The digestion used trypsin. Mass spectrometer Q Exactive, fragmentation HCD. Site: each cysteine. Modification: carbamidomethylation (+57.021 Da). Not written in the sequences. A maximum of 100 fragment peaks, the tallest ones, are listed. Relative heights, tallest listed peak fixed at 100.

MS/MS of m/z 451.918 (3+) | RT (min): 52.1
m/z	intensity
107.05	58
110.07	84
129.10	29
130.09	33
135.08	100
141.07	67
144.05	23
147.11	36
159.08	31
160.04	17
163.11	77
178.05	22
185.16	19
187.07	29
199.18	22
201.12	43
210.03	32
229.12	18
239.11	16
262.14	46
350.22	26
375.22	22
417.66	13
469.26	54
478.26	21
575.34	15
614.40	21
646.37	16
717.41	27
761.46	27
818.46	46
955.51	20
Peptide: ADLVHTAASLLDK [99%]
Molecular formula: C59H100N16O20
Calculated mass: 1352.7300 Da
Backbone bonds with an ion: 9 of 12
Marked peaks:
mz,ion
110.07,imm H
469.26,y(9)-H2O^2
262.14,y(2)
818.46,y(8)
201.12,SL internal
147.11,y(1)
130.09,y(1)-NH3
159.08,a(2)
129.10,y(1)-H2O
187.07,b(2)
717.41,y(7)
350.22,LVH internal
375.22,y(3)
478.26,y(9)^2
955.51,y(9)
229.12,DL internal
239.11,HT internal
646.37,y(6)
575.34,y(5)